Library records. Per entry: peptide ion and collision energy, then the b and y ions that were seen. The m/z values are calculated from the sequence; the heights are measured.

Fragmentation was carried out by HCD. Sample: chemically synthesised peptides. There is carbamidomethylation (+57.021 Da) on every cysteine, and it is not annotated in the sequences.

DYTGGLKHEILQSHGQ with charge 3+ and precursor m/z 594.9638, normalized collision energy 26
  1048.5171;4 <y9>
  1001.4687;2 <b9>
  911.4581;4 <y8>
  818.9075;3 <b15 2+>
  790.3968;4 <b14 2+>
  782.4155;8 <y7>
  752.8970;100 <y14 2+>
  721.8674;1 <b13 2+>
  702.3731;54 <y13 2+>
  678.3513;2 <b12 2+>
  673.8624;9 <y12 2+>
  669.3315;18 <y6>
  645.3517;3 <y11 2+>
  614.3220;3 <b11 2+>
  607.2722;1 <b6>
  588.8096;2 <y10 2+>
  557.7800;12 <b10 2+>
  556.2474;8 <y5>
  524.7621;4 <y9 2+>
  501.2380;17 <b9 2+>
  436.7167;4 <b8 2+>
  428.1888;6 <y4>
  380.1452;11 <b3>
  341.1568;5 <y3>
  335.1694;2 <y6 2+>
  279.0975;26 <b2>
  204.0979;3 <y2>
  147.0764;13 <y1>

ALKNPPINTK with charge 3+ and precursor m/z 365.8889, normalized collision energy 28
  783.4359;21 <y7>
  669.3930;76 <y6>
  621.3719;2 <b6>
  572.3402;100 <y5>
  524.3191;21 <b5>
  512.8111;3 <y9 2+>
  475.2875;48 <y4>
  456.2691;15 <y8 2+>
  427.2664;92 <b4>
  392.2216;4 <y7 2+>
  362.2034;54 <y3>
  335.2001;39 <y6 2+>
  313.2234;13 <b3>
  311.1896;2 <b6 2+>
  286.6738;11 <y5 2+>
  262.6632;4 <b5 2+>
  248.1605;25 <y2>
  185.1284;9 <b2>
  147.1128;16 <y1>

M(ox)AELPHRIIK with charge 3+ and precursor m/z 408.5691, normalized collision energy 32
  876.5778;3 <y7>
  763.4937;48 <y6>
  666.4410;26 <y5>
  558.2592;2 <b5>
  538.8324;8 <y9 2+>
  529.3820;19 <y4>
  503.3138;9 <y8 2+>
  438.7925;16 <y7 2+>
  426.2133;2 <b7 2+>
  382.2505;100 <y6 2+>
  373.2809;1 <y3>
  348.1224;4 <b3>
  333.7241;22 <y5 2+>
  260.1969;9 <y2>
  219.0798;8 <b2>
  147.1128;44 <y1>

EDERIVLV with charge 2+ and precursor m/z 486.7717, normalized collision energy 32
  855.4570;42 <b7>
  843.4935;4 <y7>
  742.3730;100 <b6>
  728.4665;9 <y6>
  643.3046;46 <b5>
  530.2205;22 <b4>
  371.6901;4 <b6 2+>
  322.1559;5 <b5 2+>
  265.6139;3 <b4 2+>
  245.0768;6 <b2>
  231.1703;38 <y2>
  118.0863;57 <y1>

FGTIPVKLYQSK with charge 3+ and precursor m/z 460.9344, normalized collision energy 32
  1075.6510;1 <y9>
  962.5670;72 <y8>
  865.5142;11 <y7>
  766.4457;41 <y6>
  638.3508;27 <y5>
  617.3637;24 <y11 2+>
  574.3292;6 <b10 2+>
  538.3292;9 <y9 2+>
  525.2667;24 <y4>
  516.2817;4 <b5>
  481.7871;100 <y8 2+>
  433.2607;3 <y7 2+>
  419.2289;2 <b4>
  383.7265;4 <y6 2+>
  372.2262;1 <b7 2+>
  362.2034;6 <y3>
  306.1448;12 <b3>
  234.1448;14 <y2>
  205.0972;14 <b2>
  147.1128;10 <y1>